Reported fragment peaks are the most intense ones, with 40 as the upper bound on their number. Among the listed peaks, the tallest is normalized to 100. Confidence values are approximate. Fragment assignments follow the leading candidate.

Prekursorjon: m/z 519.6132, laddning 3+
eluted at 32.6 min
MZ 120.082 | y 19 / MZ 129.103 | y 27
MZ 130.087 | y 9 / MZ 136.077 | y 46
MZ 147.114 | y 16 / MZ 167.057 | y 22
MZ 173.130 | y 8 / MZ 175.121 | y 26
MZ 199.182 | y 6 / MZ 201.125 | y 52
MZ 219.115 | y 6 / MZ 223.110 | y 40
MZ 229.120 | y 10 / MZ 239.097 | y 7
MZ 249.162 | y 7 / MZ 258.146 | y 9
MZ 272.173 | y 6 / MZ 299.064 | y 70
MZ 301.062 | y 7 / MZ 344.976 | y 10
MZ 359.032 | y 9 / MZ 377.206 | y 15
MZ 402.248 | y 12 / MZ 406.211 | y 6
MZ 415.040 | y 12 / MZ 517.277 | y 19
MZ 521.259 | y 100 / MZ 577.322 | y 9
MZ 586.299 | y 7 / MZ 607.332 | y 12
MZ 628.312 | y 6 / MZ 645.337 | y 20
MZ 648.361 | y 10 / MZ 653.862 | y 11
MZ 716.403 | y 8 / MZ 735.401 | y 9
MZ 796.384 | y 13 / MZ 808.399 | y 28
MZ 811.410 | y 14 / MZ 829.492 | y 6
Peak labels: 147.11 -> y1 +K, 377.21 -> y3 +TE, 577.32 -> y5 +TV, 648.36 -> y6 +A, 653.86 -> y11²⁺, 735.40 -> y12²⁺ +Y, 521.26 -> b4, 796.38 -> b6 +FQ, 129.10 -> y1-H2O, 130.09 -> y1-NH3, 258.15 -> y2-H2O, 645.34 -> y11-NH3²⁺, 223.11 -> a2, 120.08 -> Imm-F, 136.08 -> Imm-Y
Top candidate: SYNRFQIATVTEK
Estimated probability: 0.99
PTMs: none; Formula: C69H109N19O22; Calculated monoisotopic mass: 1555.7995 Da; Mass error: +11.7 ppm; Share of listed intensity explained: 48%; Bonds covered: 8 of 12; Protein: Proteasome subunit beta type-4 (PSMB4, P28070); Position in protein: 228-240; Protein's organism: Homo sapiens; Measured neutral mass: 1555.818 Da

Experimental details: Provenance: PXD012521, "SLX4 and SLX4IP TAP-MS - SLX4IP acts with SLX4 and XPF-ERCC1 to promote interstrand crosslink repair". The sample under study is from Homo sapiens. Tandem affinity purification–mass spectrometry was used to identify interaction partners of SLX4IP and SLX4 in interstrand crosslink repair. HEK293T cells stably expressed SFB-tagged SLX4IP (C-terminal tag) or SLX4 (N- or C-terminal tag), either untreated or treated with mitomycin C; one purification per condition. Streptavidin then S-protein bead tandem affinity purification from HEK293T lysates; SDS-PAGE, in-gel trypsin digestion; nanoLC (Reprosil C18, 75-min gradient) on Q Exactive Plus, data-dependent MS/MS. Experimental condition: strain: HEK293T; material: cells; treatment: mitomycin C; dose: 100 ng/ml; time: 24 h; extract: tandem affinity purification (streptavidin and S-protein beads). The protease used was trypsin. Which fragmentation method? HCD.